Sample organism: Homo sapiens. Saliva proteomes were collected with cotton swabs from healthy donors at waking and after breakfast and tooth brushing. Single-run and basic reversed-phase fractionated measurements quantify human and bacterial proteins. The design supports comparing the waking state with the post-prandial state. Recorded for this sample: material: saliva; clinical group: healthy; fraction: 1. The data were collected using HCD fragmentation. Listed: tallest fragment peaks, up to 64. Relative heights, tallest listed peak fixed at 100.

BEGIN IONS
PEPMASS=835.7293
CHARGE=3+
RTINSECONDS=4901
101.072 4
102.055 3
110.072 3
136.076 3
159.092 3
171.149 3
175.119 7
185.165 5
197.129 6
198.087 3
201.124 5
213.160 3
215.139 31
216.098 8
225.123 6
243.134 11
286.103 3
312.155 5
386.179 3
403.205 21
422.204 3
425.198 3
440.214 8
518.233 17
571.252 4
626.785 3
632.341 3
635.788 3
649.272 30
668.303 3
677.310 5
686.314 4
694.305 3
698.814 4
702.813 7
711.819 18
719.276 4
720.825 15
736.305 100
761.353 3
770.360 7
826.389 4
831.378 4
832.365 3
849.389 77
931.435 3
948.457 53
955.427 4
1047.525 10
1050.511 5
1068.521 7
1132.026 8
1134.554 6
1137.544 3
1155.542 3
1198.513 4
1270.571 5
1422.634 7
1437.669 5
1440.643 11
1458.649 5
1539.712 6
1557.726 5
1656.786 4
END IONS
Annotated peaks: imm Q at 101.072 | a1 at 102.055 | imm H at 110.072 | y1 at 175.119 | internal VL-CO at 185.165 | internal SQ-H2O at 198.087 | internal LS at 201.124 | internal VL at 213.160 | a2 at 215.139 | internal SQ at 216.098 | b2-H2O at 225.123 | b2 at 243.134 | b3-H2O at 312.155 | y3-NH3 at 386.179 | y3 at 403.205 | y7^2+ at 425.198 | b4-H2O at 440.214 | y4 at 518.233 | b5-H2O at 571.252 | b11-H2O^2+ at 626.785 | b11^2+ at 635.788 | y5 at 649.272 | b12-H2O^2+ at 677.310 | b12^2+ at 686.314 | y6-NH3 at 719.276 | b13-H2O^2+ at 720.825 | y6 at 736.305 | b14-H2O^2+ at 770.360 | y7-H2O at 831.378 | y7-NH3 at 832.365 | y7 at 849.389 | y8-NH3 at 931.435 | y8 at 948.457 | b8 at 955.427 | y9 at 1047.525 | b9-H2O at 1050.511 | b9 at 1068.521 | y20^2+ at 1132.026 | y10 at 1134.554 | b10-H2O at 1137.544 | b10 at 1155.542 | b11 at 1270.571 | y13 at 1437.669 | b13-H2O at 1440.643 | b13 at 1458.649 | b14-H2O at 1539.712 | b14 at 1557.726 | b15 at 1656.786
Likeliest peptide: ELSQMQTHISDTSVVLSMDNNR (99%)
Theoretical neutral mass: 2504.1635 Da; Precursor error: +1.0 ppm; Intensity explained: 88%; Backbone bonds with an ion: 14 of 21